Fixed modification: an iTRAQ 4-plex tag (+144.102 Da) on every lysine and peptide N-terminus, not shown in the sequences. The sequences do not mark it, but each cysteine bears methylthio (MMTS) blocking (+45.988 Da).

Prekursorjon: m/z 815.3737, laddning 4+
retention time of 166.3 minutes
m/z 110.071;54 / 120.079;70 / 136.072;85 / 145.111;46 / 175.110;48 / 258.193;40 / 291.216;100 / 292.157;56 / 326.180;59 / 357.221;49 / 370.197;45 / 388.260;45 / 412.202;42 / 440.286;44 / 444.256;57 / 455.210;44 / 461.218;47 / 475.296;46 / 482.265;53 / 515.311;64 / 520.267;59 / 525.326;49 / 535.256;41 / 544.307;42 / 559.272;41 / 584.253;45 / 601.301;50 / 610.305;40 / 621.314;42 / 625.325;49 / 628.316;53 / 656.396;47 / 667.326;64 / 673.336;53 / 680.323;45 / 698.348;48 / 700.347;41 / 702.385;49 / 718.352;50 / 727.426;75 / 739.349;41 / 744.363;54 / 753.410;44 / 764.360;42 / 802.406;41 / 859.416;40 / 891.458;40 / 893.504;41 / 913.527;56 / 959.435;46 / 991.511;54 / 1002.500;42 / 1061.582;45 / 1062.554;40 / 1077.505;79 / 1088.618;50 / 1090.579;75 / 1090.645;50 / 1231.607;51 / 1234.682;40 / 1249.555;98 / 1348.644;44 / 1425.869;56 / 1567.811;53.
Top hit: LICFYDDNNISIDGHVGDWFADNTPAR 90%
Chemical formula: C141[13C]3H208N37[15N]O45S2
Mass error: -0.3 ppm
Matched intensity: 20%
Protein match: Transketolase (tkt-2, B7JBD0)
Position in protein: 177-203
Protein's organism: Acidithiobacillus ferrooxidans
Neutral mass: 3257.466 Da
Residues the ladder does not order: I2-C3, F4-H15, G17-D18, W19-F20, D22-N23, T24-R27
Peak annotations:
m/z 110.071;54 (H immonium) / 120.079;70 (F immonium) / 136.072;85 (none) / 145.111;46 (none) / 175.110;48 (none) / 258.193;40 (b1) / 291.216;100 (none) / 292.157;56 (none) / 326.180;59 (y3-NH3) / 357.221;49 (none) / 370.197;45 (none) / 388.260;45 (none) / 412.202;42 (none) / 440.286;44 (none) / 444.256;57 (y4) / 455.210;44 (none) / 461.218;47 (none) / 475.296;46 (none) / 482.265;53 (none) / 515.311;64 (none) / 520.267;59 (b3) / 525.326;49 (none) / 535.256;41 (none) / 544.307;42 (none) / 559.272;41 (none) / 584.253;45 (none) / 601.301;50 (none) / 610.305;40 (none) / 621.314;42 (none) / 625.325;49 (none) / 628.316;53 (none) / 656.396;47 (none) / 667.326;64 (none) / 673.336;53 (y6) / 680.323;45 (none) / 698.348;48 (none) / 700.347;41 (none) / 702.385;49 (none) / 718.352;50 (none) / 727.426;75 (none) / 739.349;41 (none) / 744.363;54 (y7) / 753.410;44 (none) / 764.360;42 (none) / 802.406;41 (none) / 859.416;40 (none) / 891.458;40 (none) / 893.504;41 (none) / 913.527;56 (none) / 959.435;46 (none) / 991.511;54 (none) / 1002.500;42 (none) / 1061.582;45 (none) / 1062.554;40 (none) / 1077.505;79 (y9) / 1088.618;50 (none) / 1090.579;75 (none) / 1090.645;50 (none) / 1231.607;51 (none) / 1234.682;40 (none) / 1249.555;98 (y11) / 1348.644;44 (y12) / 1425.869;56 (none) / 1567.811;53 (none).

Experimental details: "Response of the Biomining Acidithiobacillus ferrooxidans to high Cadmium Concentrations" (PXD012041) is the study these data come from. In terms of species, the sample is from Acidithiobacillus ferrooxidans ATCC 53993. Sample details: strain: ATCC 53993; material: cells; itraq mix: control (114), adapted to 100 mM CdSO4 (115), 60 min shock in 75 mM CdSO4 (116). Digestion of the proteins employed trypsin. The mass spectrometer used for acquisition was TripleTOF 5600.